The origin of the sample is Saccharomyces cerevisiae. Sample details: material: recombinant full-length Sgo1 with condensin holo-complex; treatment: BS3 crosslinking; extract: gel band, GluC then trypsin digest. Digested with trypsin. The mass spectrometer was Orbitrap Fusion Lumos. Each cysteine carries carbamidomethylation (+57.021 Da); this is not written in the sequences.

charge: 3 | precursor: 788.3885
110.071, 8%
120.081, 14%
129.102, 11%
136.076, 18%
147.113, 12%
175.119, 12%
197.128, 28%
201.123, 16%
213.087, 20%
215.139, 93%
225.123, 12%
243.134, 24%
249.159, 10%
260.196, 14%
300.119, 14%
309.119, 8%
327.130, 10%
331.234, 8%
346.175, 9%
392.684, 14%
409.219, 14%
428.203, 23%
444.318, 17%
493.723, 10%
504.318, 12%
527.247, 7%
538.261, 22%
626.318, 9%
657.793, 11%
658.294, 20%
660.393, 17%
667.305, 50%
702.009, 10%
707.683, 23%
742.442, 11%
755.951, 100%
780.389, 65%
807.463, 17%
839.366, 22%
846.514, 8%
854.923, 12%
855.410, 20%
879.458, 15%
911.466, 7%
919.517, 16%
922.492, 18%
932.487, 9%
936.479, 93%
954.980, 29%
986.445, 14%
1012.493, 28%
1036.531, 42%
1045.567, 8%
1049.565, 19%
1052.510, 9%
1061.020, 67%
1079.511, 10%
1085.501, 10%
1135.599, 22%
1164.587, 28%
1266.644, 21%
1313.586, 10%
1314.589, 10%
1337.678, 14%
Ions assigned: 215.139 is a2; 1061.020 is y19++; 1036.531 is y9; 954.980 is y17++; 1012.493 is y18++; 243.134 is b2; 707.683 is y19+++; 1135.599 is y10; 1266.644 is y11; 922.492 is y8; 807.463 is y7; 660.393 is y6; 444.318 is y4; 1337.678 is y12; 260.196 is y2; 300.119 is int. PDS; 120.081 is F immonium; 854.923 is y15++; 225.123 is b2-H2O; 147.113 is y1; 129.102 is y1-H2O; 1079.511 is b10-H2O; 1052.510 is y19-NH3++; 331.234 is y3; 110.071 is H immonium; 911.466 is y16++
Assignment: ELPDSLFSHAMVNDFTDLAIK (prob. 99%)
PTMs: none; Formula: C106H163N25O34S; Calculated monoisotopic mass: 2362.1515 Da; Mass error: -3.3 ppm; Share of listed intensity explained: 42%; Cleavages seen: 16 of 20; From protein: GTPase-activating protein BEM2/IPL2 (BEM2, P39960); Location: 2051-2071; Taxon: Saccharomyces cerevisiae; Precursor neutral mass: 2362.144 Da; Stretches of unproven order: E1-L2, F7-H9, T16-D17